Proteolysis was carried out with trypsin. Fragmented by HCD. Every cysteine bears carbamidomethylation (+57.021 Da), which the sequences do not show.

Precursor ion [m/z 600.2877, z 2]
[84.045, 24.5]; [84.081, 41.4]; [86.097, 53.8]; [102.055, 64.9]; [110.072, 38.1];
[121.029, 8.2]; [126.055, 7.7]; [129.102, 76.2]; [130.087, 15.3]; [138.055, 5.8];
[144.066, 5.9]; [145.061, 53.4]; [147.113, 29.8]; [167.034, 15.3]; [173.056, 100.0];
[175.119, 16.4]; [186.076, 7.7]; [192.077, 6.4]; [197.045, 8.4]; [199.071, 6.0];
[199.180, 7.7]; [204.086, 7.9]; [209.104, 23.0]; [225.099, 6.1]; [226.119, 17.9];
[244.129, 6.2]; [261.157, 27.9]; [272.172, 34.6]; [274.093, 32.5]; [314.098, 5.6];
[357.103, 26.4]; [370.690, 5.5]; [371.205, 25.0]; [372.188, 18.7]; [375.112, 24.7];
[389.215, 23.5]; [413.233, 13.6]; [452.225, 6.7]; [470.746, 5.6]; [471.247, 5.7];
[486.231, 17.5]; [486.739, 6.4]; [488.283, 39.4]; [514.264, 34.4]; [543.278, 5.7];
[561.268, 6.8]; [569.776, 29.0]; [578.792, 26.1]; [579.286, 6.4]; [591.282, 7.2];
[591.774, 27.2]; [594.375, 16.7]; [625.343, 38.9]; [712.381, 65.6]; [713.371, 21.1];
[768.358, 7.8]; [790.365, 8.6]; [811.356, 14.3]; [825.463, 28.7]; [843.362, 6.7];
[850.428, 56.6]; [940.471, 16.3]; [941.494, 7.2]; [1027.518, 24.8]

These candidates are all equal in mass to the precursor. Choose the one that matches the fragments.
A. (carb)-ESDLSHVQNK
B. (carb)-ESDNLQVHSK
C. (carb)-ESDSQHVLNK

A, (carb)-ESDLSHVQNK. Ion types: b and y; matched: 14 for A, 10 for B and 10 for C.

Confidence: almost certain
Peak labels: 173.06 is b(1) | 129.10 is y(1)-H2O | 712.38 is y(6) | 102.06 is imm E | 86.10 is imm L/I | 145.06 is a(1) | 84.08 is imm K-NH3 | 488.28 is y(4) | 625.34 is y(5) | 110.07 is imm H | 514.26 is y(9)(2+) | 147.11 is y(1) | 825.46 is y(7) | 261.16 is y(2) | 591.77 is precursor-NH3(2+) | 357.10 is b(3)-H2O | 371.21 is y(3)-H2O | 1027.52 is y(9) | 375.11 is b(3) | 84.05 is imm E-H2O | 389.22 is y(3) | 372.19 is y(3)-NH3 | 130.09 is y(1)-NH3 | 811.36 is b(7) | 413.23 is y(7)(2+) | 591.28 is precursor-H2O(2+) | 452.23 is internal SHVQ | 244.13 is y(2)-NH3 | 225.10 is internal SH | 471.25 is y(8)(2+) isotope | 470.75 is y(8)(2+)